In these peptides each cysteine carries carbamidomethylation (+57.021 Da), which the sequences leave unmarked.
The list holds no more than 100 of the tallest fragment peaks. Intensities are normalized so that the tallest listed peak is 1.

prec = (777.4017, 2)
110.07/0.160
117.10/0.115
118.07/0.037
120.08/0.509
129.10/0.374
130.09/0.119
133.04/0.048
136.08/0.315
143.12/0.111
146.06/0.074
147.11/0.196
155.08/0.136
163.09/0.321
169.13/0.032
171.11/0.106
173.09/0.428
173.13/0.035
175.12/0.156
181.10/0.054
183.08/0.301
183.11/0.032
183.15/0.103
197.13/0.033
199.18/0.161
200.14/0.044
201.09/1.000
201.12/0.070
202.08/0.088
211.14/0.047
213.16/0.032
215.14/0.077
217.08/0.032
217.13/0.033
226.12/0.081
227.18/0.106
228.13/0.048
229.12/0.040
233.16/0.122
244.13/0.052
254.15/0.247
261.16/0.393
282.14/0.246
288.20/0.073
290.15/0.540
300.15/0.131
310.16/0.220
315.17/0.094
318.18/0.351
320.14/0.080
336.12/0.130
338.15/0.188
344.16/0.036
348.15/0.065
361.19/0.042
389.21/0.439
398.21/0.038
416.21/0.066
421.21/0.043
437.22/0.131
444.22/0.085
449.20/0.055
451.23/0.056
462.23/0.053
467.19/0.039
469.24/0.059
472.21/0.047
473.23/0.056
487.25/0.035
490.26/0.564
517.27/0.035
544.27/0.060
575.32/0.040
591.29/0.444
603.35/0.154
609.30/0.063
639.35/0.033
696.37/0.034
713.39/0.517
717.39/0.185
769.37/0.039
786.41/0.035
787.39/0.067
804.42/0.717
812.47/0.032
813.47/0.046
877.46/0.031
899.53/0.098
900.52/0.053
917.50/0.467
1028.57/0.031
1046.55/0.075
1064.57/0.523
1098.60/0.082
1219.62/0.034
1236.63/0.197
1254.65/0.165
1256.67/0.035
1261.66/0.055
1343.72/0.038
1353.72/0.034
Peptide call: EAVW[Trp->Kynurenin]FLSNITAGNK
Conf.: 0.90
Modified residues: oxidation to kynurenine on W4
Molecular formula: C70H108N18O22
Calculated monoisotopic mass: 1552.7886 Da
Precursor error: +0.2 ppm
Backbone bonds with an ion: 12 of 13
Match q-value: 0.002
Residues the ladder does not order: E1-A2
Peak labels:
147.11  y1
261.16  y2
318.18  y3
389.21  y4
490.26  y5
603.35  y6
717.39  y7
804.42  y8
917.50  y9
1064.57  y10
1254.65  y11
1353.72  y12
201.09  b2
300.15  b3
1236.63  b11
129.10  y1-H2O
130.09  y1-NH3
244.13  y2-NH3
473.23  y5-NH3
786.41  y8-H2O
787.39  y8-NH3
183.08  b2-H2O
282.14  b3-H2O
173.09  a2
143.12  internal AV-CO
171.11  internal AV
173.13  internal LS-CO
183.11  internal LS-H2O
197.13  internal IT-H2O
200.14  internal NI-CO
201.12  internal LS
202.08  internal SN
215.14  internal IT
228.13  internal NI
290.15  internal VW[Trp->Kynurenin]
310.16  internal W[Trp->Kynurenin]F-CO
315.17  internal LSN
338.15  internal W[Trp->Kynurenin]F
344.16  internal TAGN
361.19  internal AVW[Trp->Kynurenin]
416.21  internal SNIT
437.22  internal VW[Trp->Kynurenin]F
451.23  internal W[Trp->Kynurenin]FL
462.23  internal FLSN
120.08  F immonium

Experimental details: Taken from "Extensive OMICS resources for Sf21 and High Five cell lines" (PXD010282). The study covers Spodoptera frugiperda and Trichoplusia ni. Recorded for this sample: strain: Sf21; material: cells; extract: tryptic peptides, high pH reversed-phase prefractionated; method: MaxQuant Andromeda peak list, HCD FTMS. Digested with trypsin. Note that fragments of known charge are reported as if singly charged.